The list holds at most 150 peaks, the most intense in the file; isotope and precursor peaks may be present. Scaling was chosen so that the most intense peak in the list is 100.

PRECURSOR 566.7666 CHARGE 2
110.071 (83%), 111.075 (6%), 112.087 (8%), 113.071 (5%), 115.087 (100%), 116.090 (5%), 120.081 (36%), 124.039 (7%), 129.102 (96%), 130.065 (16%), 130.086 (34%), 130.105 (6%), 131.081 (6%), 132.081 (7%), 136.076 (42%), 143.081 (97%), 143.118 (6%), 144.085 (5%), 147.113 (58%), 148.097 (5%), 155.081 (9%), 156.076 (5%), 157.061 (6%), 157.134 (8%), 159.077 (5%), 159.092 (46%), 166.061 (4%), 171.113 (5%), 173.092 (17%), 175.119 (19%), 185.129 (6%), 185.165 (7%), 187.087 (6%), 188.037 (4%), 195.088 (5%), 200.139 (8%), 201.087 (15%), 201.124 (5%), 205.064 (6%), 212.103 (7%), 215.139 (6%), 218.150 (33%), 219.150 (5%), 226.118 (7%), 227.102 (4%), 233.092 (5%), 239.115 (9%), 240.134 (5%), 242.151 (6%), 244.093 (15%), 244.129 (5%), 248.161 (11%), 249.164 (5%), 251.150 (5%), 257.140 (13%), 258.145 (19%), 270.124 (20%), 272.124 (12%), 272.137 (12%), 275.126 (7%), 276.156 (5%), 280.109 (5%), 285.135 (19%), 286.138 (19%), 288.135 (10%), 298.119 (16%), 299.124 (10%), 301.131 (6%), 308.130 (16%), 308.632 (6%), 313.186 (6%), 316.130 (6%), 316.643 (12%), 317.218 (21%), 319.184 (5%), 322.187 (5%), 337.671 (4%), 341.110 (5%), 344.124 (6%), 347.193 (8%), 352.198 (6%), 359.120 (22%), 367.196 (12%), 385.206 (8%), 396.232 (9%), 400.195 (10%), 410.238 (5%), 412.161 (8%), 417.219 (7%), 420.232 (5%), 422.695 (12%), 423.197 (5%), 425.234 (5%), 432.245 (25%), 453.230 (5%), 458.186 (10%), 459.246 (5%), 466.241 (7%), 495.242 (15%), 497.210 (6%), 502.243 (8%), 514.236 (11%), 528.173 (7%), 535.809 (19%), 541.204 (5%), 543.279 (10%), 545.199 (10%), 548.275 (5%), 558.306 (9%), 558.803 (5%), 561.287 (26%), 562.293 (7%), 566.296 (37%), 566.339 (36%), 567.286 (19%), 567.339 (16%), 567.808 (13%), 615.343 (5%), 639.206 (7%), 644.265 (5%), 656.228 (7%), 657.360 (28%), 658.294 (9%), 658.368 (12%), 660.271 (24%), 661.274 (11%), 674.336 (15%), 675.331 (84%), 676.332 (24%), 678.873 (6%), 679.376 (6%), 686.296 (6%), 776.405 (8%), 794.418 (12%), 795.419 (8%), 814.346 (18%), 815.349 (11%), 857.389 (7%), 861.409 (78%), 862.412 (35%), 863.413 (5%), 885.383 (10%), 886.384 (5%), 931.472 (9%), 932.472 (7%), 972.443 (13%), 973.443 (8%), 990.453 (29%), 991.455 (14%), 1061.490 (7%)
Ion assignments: a2 at 115.087, a2 isotope at 116.090, y1-H2O at 129.102, y1-NH3 at 130.086, y1-H2O isotope at 130.105, b2 at 143.081, internal-VA-CO at 143.118, b2 isotope at 144.085, y1 at 147.113, imm. W at 159.092, internal-VA at 171.113, internal-AE-CO at 173.092, y2-H2O at 200.139, internal-AE at 201.087, y2-NH3 at 201.124, y2 at 218.150, internal-NE at 244.093, a3 at 244.129, b3 at 272.124, internal-DVA at 286.138, internal-EW-CO at 288.135, internal-EW-H2O at 298.119, internal-WN at 301.131, internal-EW at 316.130, y3 at 317.218, internal-NED-H2O at 341.110, internal-NED at 359.120, y7-NH3 2+ at 422.695, y7-NH3 2+ isotope at 423.197, y4 at 432.245, internal-NEDV at 458.186, y5-H2O at 543.279, internal-WNED at 545.199, y5 at 561.287, y5 isotope at 562.293, y6 at 675.331, y6 isotope at 676.332, y7 at 861.409, y7 isotope at 862.412, y7 2nd isotope at 863.413, y8-H2O at 972.443, y8-H2O isotope at 973.443, y8 at 990.453, y8 isotope at 991.455, y9 at 1061.490
Peptide candidates: {"AAEWNEDVAK": 0.99}
Mods: none; Chemical formula: C49H73N13O18; Theoretical neutral mass: 1131.5197 Da; Precursor mass error: -0.9 ppm; Cleavages seen: 9 of 9; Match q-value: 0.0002; Observed mass: 1131.519 Da

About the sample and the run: Protein cleavage by trypsin. Instrument: Orbitrap Exploris 480, HCD.